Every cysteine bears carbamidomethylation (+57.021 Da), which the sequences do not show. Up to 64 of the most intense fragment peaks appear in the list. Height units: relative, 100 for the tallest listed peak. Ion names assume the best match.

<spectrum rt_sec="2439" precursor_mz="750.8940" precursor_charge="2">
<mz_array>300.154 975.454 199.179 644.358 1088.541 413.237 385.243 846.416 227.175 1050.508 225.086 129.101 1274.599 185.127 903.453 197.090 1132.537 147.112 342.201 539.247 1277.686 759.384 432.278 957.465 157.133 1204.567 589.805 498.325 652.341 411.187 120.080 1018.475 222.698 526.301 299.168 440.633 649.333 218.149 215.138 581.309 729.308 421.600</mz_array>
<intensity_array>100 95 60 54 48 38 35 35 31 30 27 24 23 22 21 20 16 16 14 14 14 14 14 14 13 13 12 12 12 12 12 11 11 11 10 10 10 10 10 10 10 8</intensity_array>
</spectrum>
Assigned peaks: 147.112 y1 +K, 218.149 y2 +A, 432.278 y4 +TI, 644.358 y6 +PD, 759.384 y7 +D, 846.416 y8 +S, 975.454 y9 +E, 1088.541 y10 +I, 185.127 b2 +LA, 300.154 b3 +D, 413.237 b4 +L, 129.101 y1-H2O, 157.133 a2, 385.243 a4, 199.179 internal-LI-CO, 215.138 internal-TI, 227.175 internal-LI, 342.201 internal-DLI
Sequence: LADLIESDPDTIAK (very strong)
Modified residues: none | Formula: C65H109N15O25 | Intensity explained: 65% | Cleavages seen: 10 of 13 | Source protein: RNA helicase (CELE_H20J04.4, Q2WF63) | Residues: 218-231 | Taxon: Caenorhabditis elegans | Neutral mass: 1499.773 Da

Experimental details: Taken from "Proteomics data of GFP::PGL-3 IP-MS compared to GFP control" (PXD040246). The material is from Caenorhabditis elegans. Conditions of this sample: material: embryos; treatment: heat stress (26 °C); extract: GFP-Trap immunoprecipitation. The sample was digested using trypsin. The instrument was Orbitrap Exploris 480, and the fragmentation method was HCD.